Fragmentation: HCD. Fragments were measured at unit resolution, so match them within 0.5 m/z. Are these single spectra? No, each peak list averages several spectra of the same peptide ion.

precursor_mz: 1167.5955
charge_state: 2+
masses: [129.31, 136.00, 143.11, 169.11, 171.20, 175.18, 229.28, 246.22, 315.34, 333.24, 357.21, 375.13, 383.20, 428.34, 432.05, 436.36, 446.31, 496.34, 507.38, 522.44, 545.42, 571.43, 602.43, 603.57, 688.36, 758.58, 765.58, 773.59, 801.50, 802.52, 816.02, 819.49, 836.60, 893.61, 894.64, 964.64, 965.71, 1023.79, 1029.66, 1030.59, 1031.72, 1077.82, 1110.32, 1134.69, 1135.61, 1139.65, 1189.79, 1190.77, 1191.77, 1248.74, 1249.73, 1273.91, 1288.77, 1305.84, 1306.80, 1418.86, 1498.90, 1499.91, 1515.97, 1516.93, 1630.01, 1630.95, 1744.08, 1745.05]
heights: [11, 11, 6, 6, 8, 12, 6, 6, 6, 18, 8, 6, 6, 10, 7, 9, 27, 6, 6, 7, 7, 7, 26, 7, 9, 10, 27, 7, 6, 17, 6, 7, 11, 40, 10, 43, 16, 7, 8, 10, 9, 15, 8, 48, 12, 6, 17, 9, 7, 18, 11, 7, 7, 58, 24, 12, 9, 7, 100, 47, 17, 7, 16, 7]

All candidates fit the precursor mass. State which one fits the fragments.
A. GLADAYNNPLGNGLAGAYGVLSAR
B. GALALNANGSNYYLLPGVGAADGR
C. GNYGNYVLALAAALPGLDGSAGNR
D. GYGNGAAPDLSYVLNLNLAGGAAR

Choice A, GLADAYNNPLGNGLAGAYGVLSAR. Matched ions (b and y): 25 for A, 2 for B, 1 for C and 5 for D.

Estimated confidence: 99%
Peaks accounted for: 175.18 is y1, 246.22 is y2, 333.24 is y3, 446.31 is y4, 545.42 is y5, 602.43 is y6, 765.58 is y7, 836.60 is y8, 893.61 is y9, 964.64 is y10, 1077.82 is y11, 1134.69 is y12, 1248.74 is y13, 1305.84 is y14, 1418.86 is y15, 1515.97 is y16, 758.58 is y16^2, 1630.01 is y17, 1744.08 is y18, 171.20 is b2, 357.21 is b4, 428.34 is b5, 819.49 is b8, 1029.66 is b10, 229.28 is y2-17, 315.34 is y3-18, 1288.77 is y14-17, 688.36 is b7-17, 801.50 is b8-18, 802.52 is b8-17, 143.11 is a2, 1498.90 is b16 or y16-17, 136.00 is immonium Y, 603.57 is y6+i, 894.64 is y9+i, 965.71 is y10+i, 1135.61 is y12+i, 1249.73 is y13+i, 1306.80 is y14+i, 1516.93 is y16+i, 1630.95 is y17+i, 1745.05 is y18+i